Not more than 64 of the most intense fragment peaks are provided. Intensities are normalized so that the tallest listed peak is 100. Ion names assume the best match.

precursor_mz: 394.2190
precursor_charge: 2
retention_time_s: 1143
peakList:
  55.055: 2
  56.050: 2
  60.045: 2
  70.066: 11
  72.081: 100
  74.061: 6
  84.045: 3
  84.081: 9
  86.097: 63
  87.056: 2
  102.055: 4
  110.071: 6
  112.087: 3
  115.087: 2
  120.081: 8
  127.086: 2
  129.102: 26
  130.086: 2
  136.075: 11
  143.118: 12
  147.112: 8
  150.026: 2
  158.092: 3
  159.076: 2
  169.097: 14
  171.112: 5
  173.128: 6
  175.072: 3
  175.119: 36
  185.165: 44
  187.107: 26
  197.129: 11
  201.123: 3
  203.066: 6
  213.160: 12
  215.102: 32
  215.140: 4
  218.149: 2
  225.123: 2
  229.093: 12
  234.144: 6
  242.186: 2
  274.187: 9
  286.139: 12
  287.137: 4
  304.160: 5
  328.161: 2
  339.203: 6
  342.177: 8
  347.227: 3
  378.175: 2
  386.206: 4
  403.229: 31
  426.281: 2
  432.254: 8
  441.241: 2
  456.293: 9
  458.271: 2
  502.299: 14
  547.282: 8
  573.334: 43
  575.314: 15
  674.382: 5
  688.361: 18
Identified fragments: [(175.119, "y1+"), (304.160, "y2+"), (403.229, "y3+"), (502.299, "y4+"), (573.334, "y5+"), (688.361, "y6+"), (215.102, "b2+"), (286.139, "b3+"), (158.092, "y1-NH3+"), (287.137, "y2-NH3+"), (386.206, "y3-NH3+"), (187.107, "a2+"), (143.118, "int. AV-CO"), (171.112, "int. AV"), (72.081, "immonium V"), (84.045, "immonium E-H2O"), (102.055, "immonium E"), (112.087, "immonium R-NH3")]
Top hit: VDAVVER
Est. probability: 0.99
Calculated monoisotopic mass: 786.4236 Da
Mass error: -0.2 ppm
Matched intensity: 49%
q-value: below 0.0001
Source protein: Uncharacterized protein (100120779, A0A7M7G992)
Location: 88-94
Neutral mass: 786.423 Da
Residues the ladder does not order: none

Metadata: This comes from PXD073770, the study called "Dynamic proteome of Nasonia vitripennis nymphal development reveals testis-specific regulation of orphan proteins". Species of origin: Nasonia vitripennis. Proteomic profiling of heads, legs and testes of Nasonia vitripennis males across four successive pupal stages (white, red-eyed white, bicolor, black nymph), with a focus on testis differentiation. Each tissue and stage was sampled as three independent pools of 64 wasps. Protease for the digest: trypsin. Mass spectrometer used: Q Exactive HF.